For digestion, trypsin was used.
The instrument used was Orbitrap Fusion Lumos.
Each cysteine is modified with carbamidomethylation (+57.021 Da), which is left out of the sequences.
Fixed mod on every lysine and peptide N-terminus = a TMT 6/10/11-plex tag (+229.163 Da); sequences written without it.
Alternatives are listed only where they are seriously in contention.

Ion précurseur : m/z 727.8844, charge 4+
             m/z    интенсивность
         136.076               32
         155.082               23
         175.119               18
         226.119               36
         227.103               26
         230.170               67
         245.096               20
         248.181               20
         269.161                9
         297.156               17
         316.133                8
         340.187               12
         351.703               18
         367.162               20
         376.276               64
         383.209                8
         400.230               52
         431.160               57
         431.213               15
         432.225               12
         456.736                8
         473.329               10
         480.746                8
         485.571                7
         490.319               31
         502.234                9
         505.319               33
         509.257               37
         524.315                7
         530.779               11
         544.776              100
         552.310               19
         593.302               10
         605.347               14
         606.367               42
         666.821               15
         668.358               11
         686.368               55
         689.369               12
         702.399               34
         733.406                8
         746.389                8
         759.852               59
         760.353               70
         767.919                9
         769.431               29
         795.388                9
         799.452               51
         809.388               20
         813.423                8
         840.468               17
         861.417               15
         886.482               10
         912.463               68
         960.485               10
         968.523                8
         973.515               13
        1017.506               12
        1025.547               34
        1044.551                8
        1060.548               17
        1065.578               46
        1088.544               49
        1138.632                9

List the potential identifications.
QGHHGDVGAPM(+15.99)ADVILPGAAYTEK
Match probability: 90%
Next best: QGHHGDVGAP(+15.99)MADVILPGAAYTEK (prob. 5%)

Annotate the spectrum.
Y immonium 136.08, internal-PG 155.08, internal-GAP 226.12, tag ion 230.17, internal-PM(+15.99) 245.10, internal-PGAA 297.16, internal-APM(+15.99) 316.13, y1 376.28, internal-PM(+15.99)AD 431.16, b6++ 431.21, b7++ 480.75, y2 505.32, b8++ 509.26, a3 524.32, b9++ 544.78, b3 552.31, b10++ 593.30, y3 606.37, b11++ 666.82, b4 689.37, b5 746.39, b13++ 759.85, b13++ iso1 760.35, y4 769.43, b14++ 809.39, y5 840.47, b6 861.42, b7 960.49, y7 968.52, b8 1017.51, a9 1060.55, y8 1065.58, b9 1088.54